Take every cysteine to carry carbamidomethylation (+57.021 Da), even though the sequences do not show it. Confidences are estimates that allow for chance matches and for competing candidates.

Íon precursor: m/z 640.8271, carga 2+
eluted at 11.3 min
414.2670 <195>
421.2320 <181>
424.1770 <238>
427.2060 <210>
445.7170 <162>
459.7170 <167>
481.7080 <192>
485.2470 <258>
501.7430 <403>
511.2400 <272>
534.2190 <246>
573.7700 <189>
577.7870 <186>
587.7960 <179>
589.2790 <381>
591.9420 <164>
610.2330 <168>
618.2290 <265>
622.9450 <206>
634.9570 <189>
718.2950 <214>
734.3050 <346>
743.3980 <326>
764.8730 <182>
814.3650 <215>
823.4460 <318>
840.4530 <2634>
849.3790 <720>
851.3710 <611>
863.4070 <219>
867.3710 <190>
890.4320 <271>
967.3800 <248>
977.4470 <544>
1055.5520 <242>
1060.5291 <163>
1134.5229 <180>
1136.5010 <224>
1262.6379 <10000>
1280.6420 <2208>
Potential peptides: {"QPSQPSQNPLGK": "90%"}
Modified residues: none | Calculated monoisotopic mass: 1279.6521 Da | Precursor error: -9.7 ppm | Bond coverage: 4 of 11 | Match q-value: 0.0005 | Source protein: ZW10 C-terminal helical domain-containing protein (PDIGIT_LOCUS14769, A0A9W4XUW9) | Species: Periconia digitata | Precursor neutral mass: 1279.640 Da | Stretches of unproven order: Q1-P2, S3-Q4, S6-N8, P9-K12
Peak identities: 414.2670 y4 | 743.3980 y7 | 840.4530 y8 | 1055.5520 y10 | 823.4460 y8-NH3 | 424.1770 b4-NH3 | 849.3790 b8-H2O

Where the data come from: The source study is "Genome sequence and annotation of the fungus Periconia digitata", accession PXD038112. The specimen is from Periconia digitata. Conditions of this sample: strain: Y3 (CNCM I-4278); material: mycelium. Digestion: trypsin. Instrument used: timsTOF Pro.